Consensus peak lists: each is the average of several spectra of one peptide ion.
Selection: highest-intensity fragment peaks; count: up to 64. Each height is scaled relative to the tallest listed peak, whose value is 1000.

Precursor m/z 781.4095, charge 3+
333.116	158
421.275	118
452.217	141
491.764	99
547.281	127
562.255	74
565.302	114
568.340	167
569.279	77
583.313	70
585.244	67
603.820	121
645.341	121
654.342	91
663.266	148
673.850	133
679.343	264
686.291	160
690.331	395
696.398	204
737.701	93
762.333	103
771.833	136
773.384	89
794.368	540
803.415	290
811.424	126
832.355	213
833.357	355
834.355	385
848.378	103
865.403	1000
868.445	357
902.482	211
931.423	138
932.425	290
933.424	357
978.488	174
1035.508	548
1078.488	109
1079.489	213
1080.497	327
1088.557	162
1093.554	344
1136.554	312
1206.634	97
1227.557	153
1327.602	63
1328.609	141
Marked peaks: 421.275 (b4), 452.217 (y3), 565.302 (y4), 568.340 (b5), 583.313 (PPIFQ internal), 679.343 (y5), 696.398 (b6), 794.368 (y6), 811.424 (b7), 848.378 (y7-NH3), 865.403 (y7), 868.445 (b8), 978.488 (y8), 1035.508 (y9), 1093.554 (b10), 1136.554 (y10), 1206.634 (b11)
Peptide call: LPPIFQDGPQLTGIADNLNYR
Probability correct: 0.99
Modifications: none
Monoisotopic mass: 2341.2066 Da
Explained intensity: 46%

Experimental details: Sample origin: Zea mays. Dissociation method: CID.